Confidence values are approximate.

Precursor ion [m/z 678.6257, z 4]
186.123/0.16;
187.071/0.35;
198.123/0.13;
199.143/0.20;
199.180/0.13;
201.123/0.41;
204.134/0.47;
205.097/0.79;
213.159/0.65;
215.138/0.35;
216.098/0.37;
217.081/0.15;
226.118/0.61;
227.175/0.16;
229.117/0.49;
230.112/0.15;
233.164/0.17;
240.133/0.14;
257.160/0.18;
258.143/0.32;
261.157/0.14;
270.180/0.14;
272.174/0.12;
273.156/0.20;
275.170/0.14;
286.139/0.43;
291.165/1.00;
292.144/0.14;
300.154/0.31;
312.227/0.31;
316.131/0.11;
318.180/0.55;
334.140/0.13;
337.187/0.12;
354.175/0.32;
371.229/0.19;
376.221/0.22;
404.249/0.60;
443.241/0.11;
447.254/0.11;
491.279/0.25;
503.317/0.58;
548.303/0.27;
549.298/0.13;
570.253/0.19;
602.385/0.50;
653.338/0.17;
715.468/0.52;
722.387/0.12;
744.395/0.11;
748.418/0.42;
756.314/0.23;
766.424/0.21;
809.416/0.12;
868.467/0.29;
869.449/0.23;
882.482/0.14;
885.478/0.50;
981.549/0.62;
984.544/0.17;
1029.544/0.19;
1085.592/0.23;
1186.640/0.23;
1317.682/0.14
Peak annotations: 186.12 y2-H2O, 204.13 y2, 240.13 LSG-H2O internal, 258.14 LSG internal, 273.16 b2, 291.17 y3, 312.23 LVV internal, 334.14 ADF internal, 354.18 PQQ internal, 404.25 y4, 491.28 b8++, 503.32 y5, 570.25 PQQTD internal, 602.39 y6, 715.47 y7, 868.47 b7, 981.55 b8, 1317.68 b11-NH3
Shortlist:
* SK[Carbamidomethyl]PHTIFLPQQTDADFILVVLSGK, very low
* SKPH[Carbamidomethyl]TIFLPQQTDADFILVVLSGK, very low
* [Carbamidomethyl]-SKPHTIFLPQQTDADFILVVLSGK, very low

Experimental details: The sample was digested using trypsin. MS/MS fragmentation: HCD.